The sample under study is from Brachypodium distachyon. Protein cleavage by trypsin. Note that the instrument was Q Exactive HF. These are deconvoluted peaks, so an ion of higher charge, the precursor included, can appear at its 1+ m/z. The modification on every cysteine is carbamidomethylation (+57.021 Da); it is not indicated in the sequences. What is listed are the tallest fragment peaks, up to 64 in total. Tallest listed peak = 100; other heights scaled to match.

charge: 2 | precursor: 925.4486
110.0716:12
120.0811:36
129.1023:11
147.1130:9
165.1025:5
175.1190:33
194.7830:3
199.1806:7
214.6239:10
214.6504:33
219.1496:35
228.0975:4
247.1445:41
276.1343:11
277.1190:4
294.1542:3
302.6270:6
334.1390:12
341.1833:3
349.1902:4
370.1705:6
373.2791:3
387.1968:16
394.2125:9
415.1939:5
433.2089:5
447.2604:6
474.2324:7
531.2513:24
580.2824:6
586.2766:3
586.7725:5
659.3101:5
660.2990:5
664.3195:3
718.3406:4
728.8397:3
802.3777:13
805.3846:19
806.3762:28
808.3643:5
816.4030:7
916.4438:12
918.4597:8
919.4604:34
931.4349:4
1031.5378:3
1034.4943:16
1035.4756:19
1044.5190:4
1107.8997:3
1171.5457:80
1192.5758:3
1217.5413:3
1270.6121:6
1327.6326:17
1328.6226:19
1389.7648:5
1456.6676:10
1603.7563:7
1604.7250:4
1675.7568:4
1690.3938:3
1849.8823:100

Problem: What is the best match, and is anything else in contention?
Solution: {"FVFQ(+0.98)GVHDIFQGSPDR": "99%"}

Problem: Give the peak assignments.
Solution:
175.1190	y1
387.1968	y3
474.2324	y4
531.2513	y5
659.3101	y6
806.3762	y7
919.4604	y8
1034.4943	y9
1171.5457	y10
586.2766	y10^2
1270.6121	y11
1327.6326	y12
664.3195	y12^2
1456.6676	y13
728.8397	y13^2
1603.7563	y14
802.3777	y14^2
247.1445	b2
394.2125	b3
580.2824	b5
816.4030	b7
931.4349	b8
1044.5190	b9
1675.7568	b15
370.1705	y3-NH3
219.1496	a2
916.4438	parent-H2O^2
1849.8823	parent
276.1343	FQ internal
277.1190	FQ(+0.98) internal
294.1542	GVH internal
334.1390	FQ(+0.98)G internal
433.2089	VFQ(+0.98)G internal
110.0716	imm H
120.0811	imm F

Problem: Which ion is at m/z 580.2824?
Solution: The signal at m/z 580.2824 corresponds to b5, namely the first 5 residues (FVFQG), charge 1+.

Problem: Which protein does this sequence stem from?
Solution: CobW C-terminal domain-containing protein (LOC100836558, I1IDJ6), residues 390 to 405.

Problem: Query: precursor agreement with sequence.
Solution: Calc. m/z 925.4470, error +1.7 ppm.

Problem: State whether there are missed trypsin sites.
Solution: Missed cleavages: none.